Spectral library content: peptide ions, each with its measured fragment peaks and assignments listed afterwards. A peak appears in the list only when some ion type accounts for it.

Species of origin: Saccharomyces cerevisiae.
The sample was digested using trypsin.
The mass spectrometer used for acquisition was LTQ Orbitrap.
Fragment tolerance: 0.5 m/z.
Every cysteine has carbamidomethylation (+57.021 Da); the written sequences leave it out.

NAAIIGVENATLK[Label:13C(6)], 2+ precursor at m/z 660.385
[
257.22|154 "b3"
367.40|72 "y3"
370.30|329 "b4"
438.36|45 "y4"
466.32|78 "b5-NH3"
622.36|105 "b7-NH3"
623.34|55 "b7-NH3 iso1"
639.43|212 "b7"
681.56|248 "y6"
751.51|46 "b8-NH3"
780.55|176 "y7"
837.52|890 "y8"
950.62|999 "y9"
953.56|100 "b10"
1054.60|86 "b11"
1063.80|188 "y10"
1134.67|86 "y11"
]
Posterior probability: 99%